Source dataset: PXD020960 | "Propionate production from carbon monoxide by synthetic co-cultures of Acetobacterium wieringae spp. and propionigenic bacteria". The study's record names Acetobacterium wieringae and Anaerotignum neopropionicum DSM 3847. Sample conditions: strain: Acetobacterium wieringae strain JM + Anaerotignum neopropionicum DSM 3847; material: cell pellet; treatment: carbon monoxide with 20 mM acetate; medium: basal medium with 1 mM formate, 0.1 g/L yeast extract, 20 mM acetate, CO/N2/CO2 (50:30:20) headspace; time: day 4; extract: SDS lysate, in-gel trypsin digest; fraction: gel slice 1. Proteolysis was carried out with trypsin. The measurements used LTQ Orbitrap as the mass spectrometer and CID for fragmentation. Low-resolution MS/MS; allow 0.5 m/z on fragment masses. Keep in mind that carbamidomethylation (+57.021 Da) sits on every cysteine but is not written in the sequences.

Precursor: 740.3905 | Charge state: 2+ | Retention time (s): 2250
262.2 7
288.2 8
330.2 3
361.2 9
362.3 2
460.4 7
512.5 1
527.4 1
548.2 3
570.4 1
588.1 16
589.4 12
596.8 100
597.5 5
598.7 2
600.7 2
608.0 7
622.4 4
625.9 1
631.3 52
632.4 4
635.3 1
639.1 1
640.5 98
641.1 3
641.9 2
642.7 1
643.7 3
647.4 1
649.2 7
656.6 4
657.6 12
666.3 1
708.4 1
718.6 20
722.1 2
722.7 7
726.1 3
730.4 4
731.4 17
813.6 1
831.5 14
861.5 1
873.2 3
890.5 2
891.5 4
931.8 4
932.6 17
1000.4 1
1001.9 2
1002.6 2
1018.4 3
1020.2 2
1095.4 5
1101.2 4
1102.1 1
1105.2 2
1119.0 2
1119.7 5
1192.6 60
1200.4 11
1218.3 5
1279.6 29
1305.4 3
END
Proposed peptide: SLSPYTLEEVVSR
Match confidence: 99%
Formula: C65H106N16O23
Calculated mass: 1478.7617 Da
Precursor mass error: +3.2 ppm
Share of listed intensity explained: 81%
Bond coverage: 10 of 12
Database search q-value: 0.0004
Precursor neutral mass: 1478.766 Da
Residues whose order the peaks leave open: S1-L2, S12-R13
Fragment matches: 262.2 [y2], 361.2 [y3], 460.4 [y4], 589.4 [y5], 718.6 [y6], 831.5 [y7], 932.6 [y8], 1095.4 [y9], 1192.6 [y10], 596.8 [y10++], 1279.6 [y11], 640.5 [y11++], 288.2 [b3], 548.2 [b5], 649.2 [b6], 891.5 [b8], 1119.7 [b10], 588.1 [y10-H2O++], 1200.4 [b11-H2O], 631.3 [b6-H2O or y11-H2O++], 731.4 [p-H2O++], 362.3 [y3 isotope]